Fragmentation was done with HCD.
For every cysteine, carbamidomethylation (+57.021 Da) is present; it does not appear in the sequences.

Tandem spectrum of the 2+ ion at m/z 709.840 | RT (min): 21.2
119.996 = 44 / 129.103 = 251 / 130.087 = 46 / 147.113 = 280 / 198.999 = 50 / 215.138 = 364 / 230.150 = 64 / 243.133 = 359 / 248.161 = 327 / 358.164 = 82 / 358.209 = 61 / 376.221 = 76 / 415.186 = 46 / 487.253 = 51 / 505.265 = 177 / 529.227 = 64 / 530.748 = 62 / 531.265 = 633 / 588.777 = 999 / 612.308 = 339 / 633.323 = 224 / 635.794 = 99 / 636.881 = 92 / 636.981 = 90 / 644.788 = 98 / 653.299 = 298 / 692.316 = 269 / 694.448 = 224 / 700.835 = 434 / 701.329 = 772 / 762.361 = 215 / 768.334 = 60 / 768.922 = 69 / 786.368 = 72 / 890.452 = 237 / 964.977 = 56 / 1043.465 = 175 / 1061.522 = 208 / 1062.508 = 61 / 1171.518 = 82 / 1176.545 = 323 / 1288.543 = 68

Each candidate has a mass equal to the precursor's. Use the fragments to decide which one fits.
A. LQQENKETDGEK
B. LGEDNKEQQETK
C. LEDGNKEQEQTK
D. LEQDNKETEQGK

Pick C, LEDGNKEQEQTK. Ion types: b and y; matched: 2 for A, 11 for B, 19 for C and 5 for D.

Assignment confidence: 99%
Peaks accounted for:
129.103 y1-18
130.087 y1-17
147.113 y1
215.138 a2
230.150 y2-18
243.133 b2
248.161 y2
358.164 b3
358.209 y3-18
376.221 y3
415.186 b4
487.253 y4-18
505.265 y4
529.227 b5
531.265 y9(2+)
588.777 y10(2+)
633.323 y5
644.788 y11-17(2+)
653.299 y11(2+)
700.835 p-18(2+)
701.329 p-17(2+)
762.361 y6
786.368 b7
890.452 y7
1043.465 b9
1061.522 y9
1171.518 b10
1176.545 y10
1288.543 y11-17